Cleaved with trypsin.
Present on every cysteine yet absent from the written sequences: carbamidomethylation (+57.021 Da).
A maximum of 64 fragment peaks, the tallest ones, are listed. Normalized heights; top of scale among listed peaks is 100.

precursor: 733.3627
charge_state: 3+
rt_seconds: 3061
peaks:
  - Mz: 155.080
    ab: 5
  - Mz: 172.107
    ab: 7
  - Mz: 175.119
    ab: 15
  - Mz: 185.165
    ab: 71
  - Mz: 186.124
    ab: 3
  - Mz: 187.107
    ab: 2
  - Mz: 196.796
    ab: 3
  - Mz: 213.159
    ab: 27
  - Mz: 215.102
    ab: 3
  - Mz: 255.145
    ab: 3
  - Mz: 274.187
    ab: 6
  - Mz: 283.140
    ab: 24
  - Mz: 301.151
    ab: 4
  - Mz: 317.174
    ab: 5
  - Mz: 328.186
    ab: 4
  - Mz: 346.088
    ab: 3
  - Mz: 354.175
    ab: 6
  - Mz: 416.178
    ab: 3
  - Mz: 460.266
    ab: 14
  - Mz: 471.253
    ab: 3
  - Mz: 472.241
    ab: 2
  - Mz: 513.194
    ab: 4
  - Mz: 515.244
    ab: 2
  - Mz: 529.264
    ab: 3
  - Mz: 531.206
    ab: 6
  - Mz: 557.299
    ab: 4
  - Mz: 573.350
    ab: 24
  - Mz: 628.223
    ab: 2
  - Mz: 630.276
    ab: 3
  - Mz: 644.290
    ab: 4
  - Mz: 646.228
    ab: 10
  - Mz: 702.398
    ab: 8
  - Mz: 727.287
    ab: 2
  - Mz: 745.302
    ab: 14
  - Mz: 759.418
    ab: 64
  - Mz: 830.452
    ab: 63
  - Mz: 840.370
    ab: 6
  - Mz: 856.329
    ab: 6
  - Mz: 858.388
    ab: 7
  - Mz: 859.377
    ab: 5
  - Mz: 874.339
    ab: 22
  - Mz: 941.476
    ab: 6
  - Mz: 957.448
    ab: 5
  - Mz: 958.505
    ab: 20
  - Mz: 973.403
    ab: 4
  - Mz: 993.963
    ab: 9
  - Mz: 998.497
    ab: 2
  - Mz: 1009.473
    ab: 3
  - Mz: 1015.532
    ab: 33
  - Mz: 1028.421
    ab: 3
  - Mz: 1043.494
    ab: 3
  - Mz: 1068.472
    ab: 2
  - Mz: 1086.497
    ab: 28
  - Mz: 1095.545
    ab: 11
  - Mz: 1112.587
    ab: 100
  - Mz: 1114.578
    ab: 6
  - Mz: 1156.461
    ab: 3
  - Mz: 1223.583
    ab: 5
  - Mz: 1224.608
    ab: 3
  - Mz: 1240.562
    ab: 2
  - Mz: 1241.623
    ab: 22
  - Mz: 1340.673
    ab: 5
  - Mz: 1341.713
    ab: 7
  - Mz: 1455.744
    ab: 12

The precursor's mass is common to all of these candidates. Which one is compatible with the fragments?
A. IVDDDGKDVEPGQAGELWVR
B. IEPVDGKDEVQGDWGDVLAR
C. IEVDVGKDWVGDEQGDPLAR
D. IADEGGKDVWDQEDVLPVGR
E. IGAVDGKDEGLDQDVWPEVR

Candidate A.

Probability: 99%
Peak identities:
| m/z | ion |
|---|---|
| 1112.587 | y10 |
| 185.165 | a2 |
| 759.418 | y6 |
| 830.452 | y7 |
| 1015.532 | y9 |
| 1086.497 | b10 |
| 213.159 | b2 |
| 283.140 | internal-PGQ |
| 573.350 | y4 |
| 1241.623 | y11 |
| 958.505 | y8 |
| 175.119 | y1 |
| 460.266 | y3 |
| 1455.744 | y13 |
| 1095.545 | y10-17 |
| 702.398 | y5 |
| 858.388 | b8 |
| 354.175 | internal-PGQA |
| 274.187 | y2 |
| 941.476 | y8-17 |
| 840.370 | b8-18 |
| 155.080 | internal-PG |
| 957.448 | b9 |
| 1340.673 | y12 |
| 328.186 | b3 |
| 301.151 | internal-DGK |
| 215.102 | internal-VD |
| 186.124 | internal-GK |
| 471.253 | y8-17^2 |
| 1224.608 | y11-17 |
| 346.088 | internal-DDD |
| 416.178 | internal-DDGK |
| 998.497 | y9-17 |
| 187.107 | internal-VD-28 |
| 1240.562 | b12 |
| 1068.472 | b10-18 |
| 472.241 | internal-KDVE |